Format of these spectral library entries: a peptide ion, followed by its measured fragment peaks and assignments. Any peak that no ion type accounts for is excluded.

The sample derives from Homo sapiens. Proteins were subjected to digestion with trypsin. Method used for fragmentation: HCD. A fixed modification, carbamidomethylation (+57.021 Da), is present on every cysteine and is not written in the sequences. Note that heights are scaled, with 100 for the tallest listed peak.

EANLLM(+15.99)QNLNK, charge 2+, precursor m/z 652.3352
129.102[30%] <y1-H2O+>|130.086[9%] <y1-NH3+>
147.113[18%] <y1+>|173.092[22%] <a2+>
183.076[29%] <b2-H2O+>|186.087[8%] <internal AN>
200.139[26%] <internal NL-CO>|201.087[18%] <b2+>
228.134[17%] <internal NL>|244.129[8%] <y2-NH3+>
261.155[35%] <y2+>|276.102[6%] <internal M(+15.99)Q>
297.119[100%] <b3-H2O+>|315.129[60%] <b3+>
341.218[8%] <internal NLL>|374.241[14%] <y3+>
390.142[8%] <internal M(+15.99)QN>|400.219[13%] <a4+>
410.202[32%] <b4-H2O+>|428.212[13%] <b4+>
438.733[6%] <y7++>|488.284[23%] <y4+>
503.226[12%] <internal LM(+15.99)QN>|523.287[11%] <b5-H2O+>
599.316[16%] <y5-NH3+>|616.339[32%] <y5+>
699.376[33%] <y6-CH4SO+>|746.352[8%] <y6-NH3+>
763.375[81%] <y6+>|812.461[33%] <y7-CH4SO+>
859.436[6%] <y7-NH3+>|876.459[69%] <y7+>
925.550[9%] <y8-CH4SO+>|989.542[15%] <y8+>
1039.585[6%] <y9-CH4SO+>|1103.586[11%] <y9+>
Confidence: confident, 99%